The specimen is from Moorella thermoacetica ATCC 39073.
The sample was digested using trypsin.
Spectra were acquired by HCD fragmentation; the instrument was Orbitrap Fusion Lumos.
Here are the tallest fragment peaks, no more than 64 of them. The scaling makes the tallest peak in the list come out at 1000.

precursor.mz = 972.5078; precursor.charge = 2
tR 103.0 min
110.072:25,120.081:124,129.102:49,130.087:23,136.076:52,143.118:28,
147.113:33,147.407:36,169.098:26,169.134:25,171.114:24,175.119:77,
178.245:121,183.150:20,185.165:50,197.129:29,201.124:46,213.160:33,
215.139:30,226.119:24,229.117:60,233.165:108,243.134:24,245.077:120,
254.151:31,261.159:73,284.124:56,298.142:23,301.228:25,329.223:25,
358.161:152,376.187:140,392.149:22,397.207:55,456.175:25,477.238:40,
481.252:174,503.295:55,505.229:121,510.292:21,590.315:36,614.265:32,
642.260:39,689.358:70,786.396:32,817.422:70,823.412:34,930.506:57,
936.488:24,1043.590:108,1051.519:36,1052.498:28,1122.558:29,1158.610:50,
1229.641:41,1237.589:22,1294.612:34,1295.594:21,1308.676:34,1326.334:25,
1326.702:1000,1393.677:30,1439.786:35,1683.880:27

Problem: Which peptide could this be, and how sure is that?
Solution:
1) FLDEIPADLIQGEGTGLR [near certain, 99%]

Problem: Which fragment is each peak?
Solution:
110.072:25 ?,120.081:124 imm. F,129.102:49 ?,130.087:23 ?,136.076:52 ?,143.118:28 int(GL-CO),
147.113:33 ?,147.407:36 ?,169.098:26 int(PA),169.134:25 ?,171.114:24 int(GL),175.119:77 y1,
178.245:121 ?,183.150:20 ?,185.165:50 ?,197.129:29 ?,201.124:46 int(LD-CO),213.160:33 ?,
215.139:30 int(EI-CO),226.119:24 ?,229.117:60 int(LD),233.165:108 a2,243.134:24 int(EI),245.077:120 int(DE),
254.151:31 ?,261.159:73 b2,284.124:56 int(PAD),298.142:23 ?,301.228:25 ?,329.223:25 ?,
358.161:152 int(LDE),376.187:140 b3,392.149:22 ?,397.207:55 int(IPAD),456.175:25 ?,477.238:40 a4,
481.252:174 ?,503.295:55 y5,505.229:121 b4,510.292:21 int(PADLI),590.315:36 ?,614.265:32 ?,
642.260:39 ?,689.358:70 y7,786.396:32 b7,817.422:70 y8,823.412:34 ?,930.506:57 y9,
936.488:24 ?,1043.590:108 y10,1051.519:36 ?,1052.498:28 ?,1122.558:29 ?,1158.610:50 y11,
1229.641:41 y12,1237.589:22 ?,1294.612:34 ?,1295.594:21 ?,1308.676:34 y13-H2O,1326.334:25 ?,
1326.702:1000 y13,1393.677:30 ?,1439.786:35 y14,1683.880:27 ?

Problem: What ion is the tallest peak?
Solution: Identity of m/z 1326.702: y13 - the last 13 residues (PADLIQGEGTGLR), charge 1+.

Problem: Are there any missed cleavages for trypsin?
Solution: No, none.

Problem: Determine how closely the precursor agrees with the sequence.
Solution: The theoretical m/z is 972.5073, which gives an error of +0.5 ppm.

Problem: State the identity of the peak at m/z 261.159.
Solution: m/z 261.159 is assigned as b2, that is, the first 2 residues (FL), charge 1+.